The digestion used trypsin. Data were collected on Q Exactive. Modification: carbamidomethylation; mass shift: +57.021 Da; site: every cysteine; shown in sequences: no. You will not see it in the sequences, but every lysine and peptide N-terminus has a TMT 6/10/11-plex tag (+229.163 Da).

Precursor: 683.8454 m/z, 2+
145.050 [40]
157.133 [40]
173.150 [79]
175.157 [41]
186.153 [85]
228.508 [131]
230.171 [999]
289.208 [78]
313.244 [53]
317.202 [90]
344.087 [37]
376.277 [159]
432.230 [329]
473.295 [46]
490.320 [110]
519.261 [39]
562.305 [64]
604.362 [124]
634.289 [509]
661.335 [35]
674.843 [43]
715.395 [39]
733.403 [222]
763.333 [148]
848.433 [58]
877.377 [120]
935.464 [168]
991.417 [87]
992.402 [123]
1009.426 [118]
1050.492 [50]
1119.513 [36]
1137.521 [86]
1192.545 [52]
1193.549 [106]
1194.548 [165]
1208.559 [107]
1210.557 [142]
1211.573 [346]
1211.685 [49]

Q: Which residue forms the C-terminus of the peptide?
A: K, lysine.

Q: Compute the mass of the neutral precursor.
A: Take the m/z, subtract 1.00728, multiply what remains by 2, and you get 1365.676 Da.

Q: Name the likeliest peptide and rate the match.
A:
- SDSDENNK [99%]

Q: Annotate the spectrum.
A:
ion	m/z
cleaved tag	230.17
a1	289.21
b1	317.20
y1	376.28
b2	432.23
y2-NH3	473.30
y2	490.32
b3	519.26
y3	604.36
b4	634.29
precursor-H2O^2	674.84
y4-H2O	715.40
y4	733.40
b5	763.33
y5	848.43
b6	877.38
y6	935.46
b7	991.42
y7	1050.49

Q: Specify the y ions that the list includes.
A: y1, y2, y3, y4, y5, y6 and y7.

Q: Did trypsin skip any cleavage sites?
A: No missed sites.

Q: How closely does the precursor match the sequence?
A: Calculation gives m/z 683.8462, hence an error of -1.1 ppm.

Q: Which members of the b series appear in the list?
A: b1, b2, b3, b4, b5, b6 and b7.